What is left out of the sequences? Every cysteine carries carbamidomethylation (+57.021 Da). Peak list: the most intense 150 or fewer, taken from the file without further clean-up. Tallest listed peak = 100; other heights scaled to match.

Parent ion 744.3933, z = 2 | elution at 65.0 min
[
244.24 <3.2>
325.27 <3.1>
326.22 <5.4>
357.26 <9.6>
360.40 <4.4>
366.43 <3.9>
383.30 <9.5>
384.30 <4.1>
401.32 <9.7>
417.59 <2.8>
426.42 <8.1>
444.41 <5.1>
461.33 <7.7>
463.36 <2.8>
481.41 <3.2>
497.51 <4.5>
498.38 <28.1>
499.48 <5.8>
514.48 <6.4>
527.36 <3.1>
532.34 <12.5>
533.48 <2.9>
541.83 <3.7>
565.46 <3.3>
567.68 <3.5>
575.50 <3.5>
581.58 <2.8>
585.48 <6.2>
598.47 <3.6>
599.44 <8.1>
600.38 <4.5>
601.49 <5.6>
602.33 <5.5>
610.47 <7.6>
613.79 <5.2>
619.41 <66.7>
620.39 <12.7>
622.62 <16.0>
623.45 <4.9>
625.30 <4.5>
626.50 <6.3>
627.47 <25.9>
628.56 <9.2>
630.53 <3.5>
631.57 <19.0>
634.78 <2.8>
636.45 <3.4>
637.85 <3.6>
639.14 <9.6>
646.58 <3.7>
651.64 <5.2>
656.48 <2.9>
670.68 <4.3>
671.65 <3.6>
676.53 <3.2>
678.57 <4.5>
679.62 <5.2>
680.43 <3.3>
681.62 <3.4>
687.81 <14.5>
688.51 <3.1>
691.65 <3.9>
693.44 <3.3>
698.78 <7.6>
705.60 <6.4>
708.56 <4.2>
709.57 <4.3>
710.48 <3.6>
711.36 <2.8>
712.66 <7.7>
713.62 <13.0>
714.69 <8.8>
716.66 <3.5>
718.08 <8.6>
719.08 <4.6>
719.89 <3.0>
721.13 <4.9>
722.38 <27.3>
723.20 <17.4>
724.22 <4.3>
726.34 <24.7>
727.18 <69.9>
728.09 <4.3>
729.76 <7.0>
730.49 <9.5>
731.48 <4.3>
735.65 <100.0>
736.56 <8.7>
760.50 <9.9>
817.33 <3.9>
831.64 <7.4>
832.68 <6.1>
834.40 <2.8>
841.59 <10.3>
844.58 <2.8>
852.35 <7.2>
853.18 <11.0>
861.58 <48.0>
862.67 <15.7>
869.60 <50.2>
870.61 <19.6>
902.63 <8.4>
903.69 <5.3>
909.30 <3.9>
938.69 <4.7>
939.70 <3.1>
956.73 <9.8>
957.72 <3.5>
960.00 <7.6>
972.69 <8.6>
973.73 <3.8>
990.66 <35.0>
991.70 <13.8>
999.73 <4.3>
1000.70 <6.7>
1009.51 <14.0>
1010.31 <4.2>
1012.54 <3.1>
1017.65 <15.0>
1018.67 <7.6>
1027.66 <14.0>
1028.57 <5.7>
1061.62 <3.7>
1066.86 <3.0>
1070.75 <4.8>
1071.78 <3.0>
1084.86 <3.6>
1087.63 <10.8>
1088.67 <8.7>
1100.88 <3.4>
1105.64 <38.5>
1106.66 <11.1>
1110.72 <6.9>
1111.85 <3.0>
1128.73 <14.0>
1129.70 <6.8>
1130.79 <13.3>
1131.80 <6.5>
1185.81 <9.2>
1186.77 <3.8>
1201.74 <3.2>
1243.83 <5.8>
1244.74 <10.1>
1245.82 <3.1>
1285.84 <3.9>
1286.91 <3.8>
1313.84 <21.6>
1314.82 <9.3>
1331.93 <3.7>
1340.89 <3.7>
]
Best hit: LLRDELESATGQR
Certainty: confident, 99%
Close rivals: none in contention
Mods: none
Backbone bonds with an ion: 10 of 12
Observed mass: 1486.772 Da
Stretches of unproven order: L6-E7
Peaks accounted for: 360.40: y3, 461.33: y4, 532.34: y5, 619.41: y6, 861.58: y8, 990.66: y9, 1105.64: y10, 631.57: y11^2, 383.30: b3, 498.38: b4, 627.47: b5, 869.60: b7, 956.73: b8, 1027.66: b9, 1128.73: b10, 1185.81: b11, 1313.84: b12, 601.49: y6-H2O, 730.49: y7-H2O, 1087.63: y10-H2O, 1244.74: y11-NH3, 366.43: b3-NH3, 481.41: b4-NH3, 610.47: b5-NH3, 938.69: b8-H2O, 1110.72: b10-H2O, 599.44: a5, 841.59: a7, 735.65: prec-H2O^2, 499.48: b4 13C, 533.48: y5 13C, 620.39: y6 13C, 628.56: b5 13C, 862.67: y8 13C, 870.61: b7 13C, 939.70: b8-H2O 13C, 957.72: b8 13C, 991.70: y9 13C, 1028.57: b9 13C, 1088.67: y10-H2O 13C, 1106.66: y10 13C, 1111.85: b10-H2O 13C, 1129.70: b10 13C, 1186.77: b11 13C, 1245.82: y11-NH3 13C, 1314.82: b12 13C

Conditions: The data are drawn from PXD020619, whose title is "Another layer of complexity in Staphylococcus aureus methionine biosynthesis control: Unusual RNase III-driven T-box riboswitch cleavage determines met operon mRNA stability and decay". The sample was obtained from Staphylococcus aureus subsp. aureus str. Newman. Proteins were subjected to digestion with trypsin. The experiment used CID for fragmentation. Low-resolution MS/MS; allow 0.5 m/z on fragment masses.